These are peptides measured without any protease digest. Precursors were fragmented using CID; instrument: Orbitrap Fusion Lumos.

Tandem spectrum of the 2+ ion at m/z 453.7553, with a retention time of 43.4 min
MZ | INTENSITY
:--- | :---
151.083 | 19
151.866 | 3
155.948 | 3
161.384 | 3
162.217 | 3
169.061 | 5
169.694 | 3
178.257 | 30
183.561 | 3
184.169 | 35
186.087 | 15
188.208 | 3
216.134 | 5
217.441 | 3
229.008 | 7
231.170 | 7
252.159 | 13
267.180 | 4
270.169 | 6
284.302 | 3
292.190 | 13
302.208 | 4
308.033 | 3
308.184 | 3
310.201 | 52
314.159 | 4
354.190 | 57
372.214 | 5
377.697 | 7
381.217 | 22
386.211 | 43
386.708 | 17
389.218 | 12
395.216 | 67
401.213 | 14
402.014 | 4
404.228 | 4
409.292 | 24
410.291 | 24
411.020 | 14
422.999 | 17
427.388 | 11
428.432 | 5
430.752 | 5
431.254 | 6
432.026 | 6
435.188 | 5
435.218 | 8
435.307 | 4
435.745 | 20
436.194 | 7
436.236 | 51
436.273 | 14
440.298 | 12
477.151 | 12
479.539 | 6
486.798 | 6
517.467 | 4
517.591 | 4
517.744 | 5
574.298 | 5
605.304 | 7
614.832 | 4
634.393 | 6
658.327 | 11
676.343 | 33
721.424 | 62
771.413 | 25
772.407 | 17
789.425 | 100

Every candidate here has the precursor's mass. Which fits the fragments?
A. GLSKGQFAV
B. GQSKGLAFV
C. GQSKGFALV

It's C: GQSKGFALV.

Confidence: firm
Assigned peaks:
231.170 → y2
302.208 → y3
634.393 → y6
721.424 → y7
186.087 → b2
401.213 → b4
605.304 → b6
676.343 → b7
789.425 → b8
395.216 → b8++
169.061 → b2-NH3
658.327 → b7-H2O
771.413 → b8-H2O
386.211 → b8-H2O++
216.134 → int. SK
389.218 → int. GFAL
404.228 → int. KGFA